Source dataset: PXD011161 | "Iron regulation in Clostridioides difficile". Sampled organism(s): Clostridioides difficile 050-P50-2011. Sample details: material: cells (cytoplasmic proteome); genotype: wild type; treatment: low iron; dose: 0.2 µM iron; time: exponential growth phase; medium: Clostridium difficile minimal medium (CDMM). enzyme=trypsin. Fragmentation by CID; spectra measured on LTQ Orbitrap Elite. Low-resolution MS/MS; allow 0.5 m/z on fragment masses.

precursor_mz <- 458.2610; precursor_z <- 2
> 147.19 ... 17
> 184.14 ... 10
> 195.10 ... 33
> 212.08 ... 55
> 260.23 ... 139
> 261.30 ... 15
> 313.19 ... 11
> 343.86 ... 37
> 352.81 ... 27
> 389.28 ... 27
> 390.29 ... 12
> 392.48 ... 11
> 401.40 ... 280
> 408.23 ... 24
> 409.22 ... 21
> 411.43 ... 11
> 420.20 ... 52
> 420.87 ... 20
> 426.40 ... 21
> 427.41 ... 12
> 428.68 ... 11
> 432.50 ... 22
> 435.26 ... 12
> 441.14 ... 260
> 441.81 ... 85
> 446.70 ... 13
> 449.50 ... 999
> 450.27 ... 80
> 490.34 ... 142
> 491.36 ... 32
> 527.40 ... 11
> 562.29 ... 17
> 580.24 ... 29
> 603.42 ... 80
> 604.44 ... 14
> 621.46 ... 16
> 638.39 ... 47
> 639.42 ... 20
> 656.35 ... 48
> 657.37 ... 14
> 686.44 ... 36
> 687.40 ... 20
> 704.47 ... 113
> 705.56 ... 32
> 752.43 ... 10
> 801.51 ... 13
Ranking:
  NPTITEIK | 0.99
Modifications: none; Elemental formula: C40H70N10O14; Calculated monoisotopic mass: 914.5073 Da; Error: +0.2 ppm; Explained intensity: 72%; Backbone bonds with an ion: 7 of 7; Stretches of unproven order: none
Peaks accounted for:
147.19,y1
260.23,y2
389.28,y3
490.34,y4
603.42,y5
704.47,y6
352.81,y6^2
401.40,y7^2
212.08,b2
426.40,b4
656.35,b6
686.44,y6-H2O
195.10,b2-NH3
408.23,b4-H2O
638.39,b6-H2O
449.50,parent-H2O^2
491.36,y4 isotope
604.44,y5 isotope
657.37,b6 isotope
705.56,y6 isotope